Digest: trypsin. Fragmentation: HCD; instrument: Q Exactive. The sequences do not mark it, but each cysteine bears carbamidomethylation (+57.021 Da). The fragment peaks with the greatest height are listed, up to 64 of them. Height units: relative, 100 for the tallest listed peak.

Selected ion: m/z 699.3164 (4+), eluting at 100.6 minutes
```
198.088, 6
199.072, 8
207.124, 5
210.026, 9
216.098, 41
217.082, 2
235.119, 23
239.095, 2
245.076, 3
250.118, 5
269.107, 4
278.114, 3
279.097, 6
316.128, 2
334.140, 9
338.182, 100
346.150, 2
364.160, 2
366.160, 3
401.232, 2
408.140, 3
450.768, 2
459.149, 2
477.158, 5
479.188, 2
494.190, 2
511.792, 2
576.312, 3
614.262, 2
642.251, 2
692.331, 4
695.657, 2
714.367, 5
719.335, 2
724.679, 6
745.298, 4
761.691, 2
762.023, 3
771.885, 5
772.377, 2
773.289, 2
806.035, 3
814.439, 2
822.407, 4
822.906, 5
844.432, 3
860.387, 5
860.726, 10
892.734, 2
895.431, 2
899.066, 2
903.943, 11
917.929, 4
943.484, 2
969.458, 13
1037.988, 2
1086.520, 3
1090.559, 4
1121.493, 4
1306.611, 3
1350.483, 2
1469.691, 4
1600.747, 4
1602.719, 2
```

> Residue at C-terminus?
It is arginine (R).

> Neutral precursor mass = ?
First m/z − 1.00728, then × 4: 2793.236 Da.

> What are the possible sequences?
TNYDEPHMYTDFEETKAIRDYR - 99%

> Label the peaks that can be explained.
m/z 338.182: y2
m/z 216.098: b2
m/z 235.119: PH internal
m/z 969.458: y15^2+
m/z 903.943: y14^2+
m/z 860.726: y20^3+ isotope
m/z 199.072: b2-17
m/z 724.679: y17^3+
m/z 198.088: b2-18
m/z 279.097: YD internal
m/z 250.118: NY-28 internal
m/z 477.158: b4-17
m/z 860.387: y20^3+
m/z 714.367: y11^2+
m/z 822.906: y13^2+ isotope
m/z 207.124: PH-28 internal
m/z 771.885: y12^2+
m/z 692.331: y16^3+
m/z 269.107: HM internal
m/z 822.407: y13^2+
m/z 745.298: PHMYTD internal
m/z 1086.520: y17^2+
m/z 245.076: DE internal
m/z 806.035: y19^3+
m/z 408.140: YDE internal
m/z 576.312: y9^2+
m/z 278.114: NY internal
m/z 366.160: PHM internal
m/z 1037.988: y16^2+
m/z 479.188: DEPH internal
m/z 511.792: y8^2+
m/z 217.082: TD internal
m/z 1350.483: b11-17
m/z 494.190: b4
m/z 895.431: y14-17^2+
m/z 364.160: EPH internal
m/z 346.150: EPH-18 internal

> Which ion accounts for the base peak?
At m/z 338.182: y2, corresponding to the last 2 residues (YR), charge 1+.

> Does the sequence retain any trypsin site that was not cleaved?
Cleavage was missed after K16 and R19, for a total of 2.

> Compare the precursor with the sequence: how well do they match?
The deviation from the calculated m/z of 699.3158 is +0.9 ppm.